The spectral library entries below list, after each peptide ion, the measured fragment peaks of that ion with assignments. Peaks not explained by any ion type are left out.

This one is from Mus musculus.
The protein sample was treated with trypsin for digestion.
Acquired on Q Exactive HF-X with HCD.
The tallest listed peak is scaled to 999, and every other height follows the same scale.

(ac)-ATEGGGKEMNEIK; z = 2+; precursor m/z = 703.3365
129.102|999 = y1-H2O / 147.113|527 = y1 / 1062.521|246 = y10 /
215.103|231 = b2 / 694.326|215 = parent-H2O 2+ / 260.197|210 = y2 /
646.810|191 = y12 2+ / 531.764|178 = y10 2+ / 1146.482|100 = b11 /
596.285|97 = y11 2+ / 1005.494|89 = y9 / 1191.571|64 = y11 /
1017.435|54 = b10
Estimated confidence: very strong, 99%

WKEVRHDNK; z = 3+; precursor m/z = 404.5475
129.103|999 = y1-H2O / 159.092|825 = imm(W) / 84.082|722 = imm(K-NH3) /
261.157|361 = y2 / 147.113|308 = y1 / 513.282|235 = y8 2+ /
449.232|172 = y7 2+ / 244.129|116 = y2-NH3 / 298.156|114 = b2-NH3 /
504.767|91 = y8-NH3 2+ / 398.876|83 = parent-NH3 3+ / 508.265|77 = int. VRHD /
897.454|46 = y7 / 768.403|44 = y6 / 880.424|36 = y7-NH3
Estimated confidence: very strong, 99%